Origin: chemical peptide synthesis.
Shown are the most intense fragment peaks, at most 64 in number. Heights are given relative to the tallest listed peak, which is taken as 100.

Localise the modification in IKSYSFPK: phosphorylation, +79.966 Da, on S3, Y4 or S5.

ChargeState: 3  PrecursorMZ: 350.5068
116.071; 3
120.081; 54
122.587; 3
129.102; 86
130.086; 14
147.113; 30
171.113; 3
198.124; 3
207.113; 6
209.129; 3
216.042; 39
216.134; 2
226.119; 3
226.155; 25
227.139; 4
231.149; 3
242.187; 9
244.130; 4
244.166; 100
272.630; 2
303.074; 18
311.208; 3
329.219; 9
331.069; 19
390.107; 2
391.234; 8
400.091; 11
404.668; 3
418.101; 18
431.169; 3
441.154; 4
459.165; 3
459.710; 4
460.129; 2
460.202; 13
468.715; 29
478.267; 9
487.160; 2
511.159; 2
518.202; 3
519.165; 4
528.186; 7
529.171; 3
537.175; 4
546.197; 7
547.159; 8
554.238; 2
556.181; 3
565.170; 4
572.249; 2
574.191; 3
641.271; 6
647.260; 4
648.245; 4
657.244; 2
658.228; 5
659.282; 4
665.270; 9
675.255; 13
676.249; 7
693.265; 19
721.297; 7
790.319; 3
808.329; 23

The site of modification is Y4; the peptide is IKSY(+79.97)SFPK. Judged by b3 at 329.219 and y5 at 721.297, the fit is to Y4 and not to S3. Placement on Y4 fits y4 at 478.267 and b4 at 572.249; placement on S5 does not.

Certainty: 99%
Interpreted peaks: 120.081 Imm-F; 122.587 y2^2; 129.102 y1-H2O; 130.086 y1-NH3; 147.113 y1; 198.124 int(KS-H2O); 216.042 Imm-Y(ph); 216.134 int(KS); 226.155 y2-H2O; 227.139 y2-NH3; 242.187 b2; 244.166 y2; 303.074 int(SY(+79.97)-CO); 311.208 b3-H2O; 329.219 b3; 331.069 int(SY(+79.97)); 391.234 y3; 400.091 int(SY(+79.97)S-H2O); 404.668 y6^2; 418.101 int(SY(+79.97)S); 441.154 int(KSY(+79.97)-H2O); 459.165 int(KSY(+79.97)); 459.710 y7-H2O^2; 460.202 y7-NH3^2; 468.715 y7^2; 478.267 y4; 546.197 int(KSY(+79.97)S); 554.238 b4-H2O; 565.170 int(SY(+79.97)SF); 572.249 b4; 641.271 b5-H2O; 659.282 b5; 721.297 y5; 790.319 y6-H2O; 808.329 y6